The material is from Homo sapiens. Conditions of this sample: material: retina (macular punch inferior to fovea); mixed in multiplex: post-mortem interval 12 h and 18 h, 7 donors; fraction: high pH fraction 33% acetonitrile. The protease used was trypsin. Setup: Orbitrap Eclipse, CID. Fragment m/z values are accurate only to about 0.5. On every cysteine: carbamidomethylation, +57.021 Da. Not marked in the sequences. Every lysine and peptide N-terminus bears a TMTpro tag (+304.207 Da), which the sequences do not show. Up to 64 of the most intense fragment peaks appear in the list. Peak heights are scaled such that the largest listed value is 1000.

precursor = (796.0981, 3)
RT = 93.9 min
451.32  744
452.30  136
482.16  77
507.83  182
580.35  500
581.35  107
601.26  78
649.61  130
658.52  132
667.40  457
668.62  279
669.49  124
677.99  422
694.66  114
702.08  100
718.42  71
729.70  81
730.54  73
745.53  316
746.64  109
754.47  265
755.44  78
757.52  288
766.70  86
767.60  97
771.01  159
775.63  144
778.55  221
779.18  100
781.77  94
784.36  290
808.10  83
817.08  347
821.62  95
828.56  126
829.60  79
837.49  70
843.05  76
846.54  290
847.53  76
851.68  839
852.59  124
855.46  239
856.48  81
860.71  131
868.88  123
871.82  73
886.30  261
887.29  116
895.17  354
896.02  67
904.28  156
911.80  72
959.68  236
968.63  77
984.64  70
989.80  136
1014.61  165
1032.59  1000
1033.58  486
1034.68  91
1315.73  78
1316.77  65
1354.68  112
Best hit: VDLITWPWSETSSEK
Est. probability: 99%
PTMs: only the fixed ones
Matched intensity: 75%
Species: Homo sapiens
Measured neutral mass: 2385.272 Da
Peak identities: y1 (451.32); y1 13C (452.30); y2 (580.35); y2 13C (581.35); b8-H2O 2+ (649.61); b8 2+ (658.52); y3 (667.40); y9 2+ (677.99); b9 2+ (702.08); b4 (745.53); b4 13C (746.64); y4 (754.47); y4 13C (755.44); b10-H2O 2+ (757.52); b10 2+ (766.70); y10 2+ (771.01); b11-H2O 2+ (808.10); b11 2+ (817.08); y11 2+ (821.62); b5-H2O (828.56); b5-H2O 13C (829.60); y5-H2O (837.49); b5 (846.54); b5 13C (847.53); b12-H2O 2+ (851.68); y5 (855.46); y5 13C (856.48); b12 2+ (860.71); b13-H2O 2+ (895.17); b13 2+ (904.28); b14-H2O 2+ (959.68); b14 2+ (968.63); y6 (984.64); b6-H2O (1014.61); b6 (1032.59); b6 13C (1033.58); b8 (1315.73); b8 13C (1316.77); y9 (1354.68)